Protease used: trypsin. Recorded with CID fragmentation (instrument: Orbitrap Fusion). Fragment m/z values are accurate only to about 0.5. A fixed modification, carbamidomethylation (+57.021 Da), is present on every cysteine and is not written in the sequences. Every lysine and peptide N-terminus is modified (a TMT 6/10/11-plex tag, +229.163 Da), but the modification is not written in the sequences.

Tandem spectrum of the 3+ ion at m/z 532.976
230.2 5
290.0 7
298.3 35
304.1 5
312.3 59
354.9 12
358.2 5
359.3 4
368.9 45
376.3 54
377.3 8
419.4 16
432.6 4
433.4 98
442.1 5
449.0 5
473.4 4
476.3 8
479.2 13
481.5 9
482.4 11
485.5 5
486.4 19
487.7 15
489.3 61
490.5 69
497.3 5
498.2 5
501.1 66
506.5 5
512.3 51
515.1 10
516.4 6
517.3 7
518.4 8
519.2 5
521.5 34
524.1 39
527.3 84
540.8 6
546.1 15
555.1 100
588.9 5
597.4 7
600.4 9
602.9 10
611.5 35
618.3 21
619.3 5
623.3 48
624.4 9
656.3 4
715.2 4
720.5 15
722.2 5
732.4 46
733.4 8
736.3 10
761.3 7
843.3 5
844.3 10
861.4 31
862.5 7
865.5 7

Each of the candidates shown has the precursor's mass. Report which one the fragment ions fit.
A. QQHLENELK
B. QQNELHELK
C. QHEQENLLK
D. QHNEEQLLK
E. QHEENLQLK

Best fit: A

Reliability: 0.99
Peak identities: 376.3 y1 | 489.3 y2 | 618.3 y3 | 732.4 y4 | 861.4 y5 | 487.7 y6(2+) | 486.4 b2 | 623.3 b3 | 312.3 b3(2+) | 736.3 b4 | 368.9 b4(2+) | 865.5 b5 | 433.4 b5(2+) | 490.5 b6(2+) | 555.1 b7(2+) | 611.5 b8(2+) | 600.4 y3-H2O | 527.3 p-H2O(3+) | 377.3 y1 M+1 | 619.3 y3 M+1 | 624.4 b3 M+1 | 733.4 y4 M+1 | 862.5 y5 M+1